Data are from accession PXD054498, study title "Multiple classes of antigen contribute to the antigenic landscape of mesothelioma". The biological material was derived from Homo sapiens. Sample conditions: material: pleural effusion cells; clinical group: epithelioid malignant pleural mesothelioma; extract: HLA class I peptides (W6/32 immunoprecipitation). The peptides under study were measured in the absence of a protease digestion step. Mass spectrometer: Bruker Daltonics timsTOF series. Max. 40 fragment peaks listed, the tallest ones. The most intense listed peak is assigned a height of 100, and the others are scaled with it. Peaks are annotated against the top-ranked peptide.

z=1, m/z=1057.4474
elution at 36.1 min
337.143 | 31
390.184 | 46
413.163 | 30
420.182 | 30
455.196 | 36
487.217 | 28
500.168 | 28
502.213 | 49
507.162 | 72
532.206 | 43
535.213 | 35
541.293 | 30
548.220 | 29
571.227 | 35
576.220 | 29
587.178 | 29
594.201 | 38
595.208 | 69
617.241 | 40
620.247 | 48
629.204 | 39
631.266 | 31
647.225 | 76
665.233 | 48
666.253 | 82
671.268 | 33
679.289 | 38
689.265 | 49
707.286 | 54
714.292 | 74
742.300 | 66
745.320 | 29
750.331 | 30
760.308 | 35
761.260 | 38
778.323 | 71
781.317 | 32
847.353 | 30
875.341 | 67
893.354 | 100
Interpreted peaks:
y7: 781.32
b5: 620.25
b6: 707.29
b7: 778.32
y4-18: 420.18
y5-18: 535.21
y8-17: 893.35
b4-18: 487.22
b6-18: 689.27
b7-18: 760.31
b8-17: 875.34
a6: 679.29
a7: 750.33
Sequence: FEIDDSANF
Estimated confidence: very high
Modifications: none
Chemical formula: C47H64N10O18
Calculated monoisotopic mass: 1056.4400 Da
Cleavages seen: 4 of 8
Protein match: ER membrane protein complex subunit 10 (EMC10, Q5UCC4)
Protein positions: 60-68
Taxon: Homo sapiens